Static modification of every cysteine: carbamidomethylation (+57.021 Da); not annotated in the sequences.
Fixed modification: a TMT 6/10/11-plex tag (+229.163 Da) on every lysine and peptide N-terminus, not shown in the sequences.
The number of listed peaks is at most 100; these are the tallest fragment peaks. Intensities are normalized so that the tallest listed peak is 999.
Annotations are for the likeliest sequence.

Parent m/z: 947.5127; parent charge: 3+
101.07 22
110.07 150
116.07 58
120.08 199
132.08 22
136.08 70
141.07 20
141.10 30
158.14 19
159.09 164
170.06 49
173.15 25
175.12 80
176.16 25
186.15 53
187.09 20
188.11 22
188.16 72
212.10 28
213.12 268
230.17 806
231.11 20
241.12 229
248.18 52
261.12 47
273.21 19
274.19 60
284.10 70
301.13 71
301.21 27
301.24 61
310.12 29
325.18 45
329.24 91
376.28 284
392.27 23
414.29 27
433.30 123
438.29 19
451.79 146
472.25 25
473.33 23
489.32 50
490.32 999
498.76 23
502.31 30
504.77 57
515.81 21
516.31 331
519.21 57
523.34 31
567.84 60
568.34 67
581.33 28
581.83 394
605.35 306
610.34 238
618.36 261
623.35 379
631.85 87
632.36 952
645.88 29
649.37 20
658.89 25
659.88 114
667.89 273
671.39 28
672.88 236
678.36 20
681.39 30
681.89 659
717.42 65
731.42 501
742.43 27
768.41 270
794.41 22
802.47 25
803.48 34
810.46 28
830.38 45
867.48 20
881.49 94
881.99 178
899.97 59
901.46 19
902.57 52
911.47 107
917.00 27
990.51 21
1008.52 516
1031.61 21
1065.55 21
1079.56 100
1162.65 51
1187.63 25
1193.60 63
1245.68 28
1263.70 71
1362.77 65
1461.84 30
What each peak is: 136.08 = imm(Y), 159.09 = imm(W), 213.12 = internal-PE(+14.02)-CO, 230.17 = intact tag, 241.12 = internal-PE(+14.02), 301.13 = internal-WN, 301.24 = a1, 329.24 = b1, 376.28 = y1, 433.30 = y2, 451.79 = b4++, 490.32 = y3, 504.77 = y7++, 516.31 = b5++, 519.21 = internal-PE(+14.02)YD, 581.83 = b6++, 605.35 = y4, 623.35 = b7-H2O++, 632.36 = b7++, 672.88 = b8-H2O++, 681.89 = b8++, 731.42 = b9++, 768.41 = y5, 881.49 = b11++, 881.99 = b11++ iso1, 902.57 = b4, 911.47 = y6, 917.00 = b12++, 990.51 = y7-H2O, 1008.52 = y7, 1031.61 = b5, 1079.56 = y8, 1162.65 = b6, 1193.60 = y9, 1245.68 = b7-H2O, 1263.70 = b7, 1362.77 = b8, 1461.84 = b9
First choice: VSKEEMTVVWNAPE(+14.02)YDGGK 90%
Modifications: methylation on E14
Molecular formula: C119[13C]12H205N26[15N]3O38S
Monoisotopic mass: 2839.5035 Da
Explained intensity: 73%
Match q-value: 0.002
Organism: Mus musculus
Precursor neutral mass: 2839.516 Da

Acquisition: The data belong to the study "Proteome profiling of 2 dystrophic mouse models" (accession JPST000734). The biological source of the sample is Mus musculus. Digestion: trypsin. Spectra from Q Exactive, fragmentation method HCD.